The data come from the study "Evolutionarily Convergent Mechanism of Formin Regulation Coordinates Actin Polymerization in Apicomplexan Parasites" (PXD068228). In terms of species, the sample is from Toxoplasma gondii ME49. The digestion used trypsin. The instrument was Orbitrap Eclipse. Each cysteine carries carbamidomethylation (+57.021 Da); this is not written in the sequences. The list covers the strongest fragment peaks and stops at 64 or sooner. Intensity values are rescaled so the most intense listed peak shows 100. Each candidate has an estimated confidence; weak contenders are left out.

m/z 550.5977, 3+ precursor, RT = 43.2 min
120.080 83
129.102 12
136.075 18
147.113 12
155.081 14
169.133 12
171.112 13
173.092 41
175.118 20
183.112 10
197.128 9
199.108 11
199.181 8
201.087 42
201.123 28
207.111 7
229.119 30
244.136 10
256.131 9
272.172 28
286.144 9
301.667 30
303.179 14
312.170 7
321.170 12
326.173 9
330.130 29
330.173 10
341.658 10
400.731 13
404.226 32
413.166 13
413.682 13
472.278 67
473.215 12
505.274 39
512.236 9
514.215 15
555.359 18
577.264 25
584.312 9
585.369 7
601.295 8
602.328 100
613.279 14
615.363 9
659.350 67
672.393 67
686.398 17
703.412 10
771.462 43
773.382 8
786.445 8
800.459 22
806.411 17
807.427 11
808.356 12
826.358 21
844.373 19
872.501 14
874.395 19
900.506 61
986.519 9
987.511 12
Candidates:
  TPEGEVSGSFGPTTAGR: 99%
Intensity explained: 41%
Backbone bonds with an ion: 10 of 16
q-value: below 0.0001
Protein: Fumarate hydratase (TGME49_267330, S8EVV6)
Protein's organism: Toxoplasma gondii
Annotated peaks: 602.328 y6 | 120.080 imm(F) | 659.350 y7 | 505.274 y5 | 404.226 y4 | 301.667 y6++ | 826.358 b9-H2O | 175.118 y1 | 844.373 b9 | 806.411 y8 | 514.215 b5 | 303.179 y3 | 613.279 b6 | 171.112 a2 | 413.166 int PEGE | 321.170 y7-H2O++ | 199.108 b2 | 330.173 y7++ | 244.136 y5-H2O++ | 512.236 int PEGEV | 584.312 y6-H2O | 256.131 int GPT